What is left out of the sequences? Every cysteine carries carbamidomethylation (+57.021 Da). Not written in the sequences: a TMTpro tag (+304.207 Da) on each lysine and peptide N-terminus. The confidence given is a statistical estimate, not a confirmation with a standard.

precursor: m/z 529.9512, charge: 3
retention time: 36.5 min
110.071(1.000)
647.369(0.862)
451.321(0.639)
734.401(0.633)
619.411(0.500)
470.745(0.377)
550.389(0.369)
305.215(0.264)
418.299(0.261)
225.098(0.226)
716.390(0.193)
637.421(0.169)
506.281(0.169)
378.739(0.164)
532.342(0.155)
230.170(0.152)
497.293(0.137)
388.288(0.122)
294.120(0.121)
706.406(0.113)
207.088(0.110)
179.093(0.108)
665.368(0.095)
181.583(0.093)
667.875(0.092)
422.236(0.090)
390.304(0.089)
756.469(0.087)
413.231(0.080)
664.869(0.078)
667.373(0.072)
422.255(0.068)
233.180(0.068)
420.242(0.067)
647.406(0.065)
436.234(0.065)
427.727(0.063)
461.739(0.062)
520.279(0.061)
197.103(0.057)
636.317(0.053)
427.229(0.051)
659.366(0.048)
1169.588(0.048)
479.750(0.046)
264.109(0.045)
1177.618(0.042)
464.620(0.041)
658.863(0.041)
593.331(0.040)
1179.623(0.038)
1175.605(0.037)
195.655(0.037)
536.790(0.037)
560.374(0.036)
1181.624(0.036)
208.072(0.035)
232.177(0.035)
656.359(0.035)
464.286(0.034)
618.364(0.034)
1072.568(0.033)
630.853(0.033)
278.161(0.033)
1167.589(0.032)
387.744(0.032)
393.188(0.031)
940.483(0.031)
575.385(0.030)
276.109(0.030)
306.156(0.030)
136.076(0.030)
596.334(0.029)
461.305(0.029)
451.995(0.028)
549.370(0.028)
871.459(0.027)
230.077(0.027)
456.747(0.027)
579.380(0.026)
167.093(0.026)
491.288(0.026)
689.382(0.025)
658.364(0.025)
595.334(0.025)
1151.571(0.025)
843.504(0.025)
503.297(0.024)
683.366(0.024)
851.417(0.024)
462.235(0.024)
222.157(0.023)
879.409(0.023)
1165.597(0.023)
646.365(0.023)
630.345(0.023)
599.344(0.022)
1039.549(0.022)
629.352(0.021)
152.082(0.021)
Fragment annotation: {"110.071": "immonium H", "197.103": "int SH-CO", "207.088": "int SH-H2O", "225.098": "int SH", "230.077": "int ND", "305.215": "intact tag", "378.739": "y4-H3PO4 2+", "390.304": "a1", "418.299": "b1", "422.255": "y5-H3PO4 2+", "427.229": "b5-H2O 2+", "427.727": "y4 2+", "436.234": "b5 2+", "451.321": "y1", "462.235": "y5-H2O 2+", "470.745": "b6-H3PO4 2+", "497.293": "precursor-H3PO4 3+", "520.279": "b7-H3PO4 2+", "532.342": "b2", "536.790": "y7-H3PO4 2+", "550.389": "y2", "619.411": "y3-H3PO4", "630.345": "b3-NH3", "647.369": "b3", "706.406": "a4", "716.390": "b4-H2O", "734.401": "b4", "756.469": "y4-H3PO4", "843.504": "y5-H3PO4", "871.459": "b5", "940.483": "b6-H3PO4", "1039.549": "b7-H3PO4", "1072.568": "y7-H3PO4"}
Top candidate: INDSHS(+79.97)VK, 0.99
PTMs: phosphorylation on S6
Molecular formula: C53[13C]14H113N14[15N]4O23P
Theoretical neutral mass: 1586.8315 Da
Precursor mass error: +0.2 ppm
Share of listed intensity explained: 67%
Bond coverage: 7 of 7
From protein: Uncharacterized protein (PF3D7_1464500, Q8IKJ2)
Residues: 2008-2015
Taxon: Plasmodium falciparum
Order taken from the database: none

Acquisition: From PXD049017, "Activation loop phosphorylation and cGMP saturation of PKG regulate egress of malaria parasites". Sample origin: Plasmodium falciparum 3D7. Conditions of this sample: strain: 3D7; material: schizonts; treatment: compound 2 for 2 h then washout for 15 min; extract: phosphopeptides (SMOAC TiO2 and Fe-NTA), high pH reversed-phase fraction; tmt mix: PKG-GFP control, pkg T695A and pkg T695E lines (rapamycin treated), 3 biological x 2 technical replicates; fraction: 4. Protein cleavage by trypsin. Spectra from Orbitrap Eclipse, fragmentation method HCD.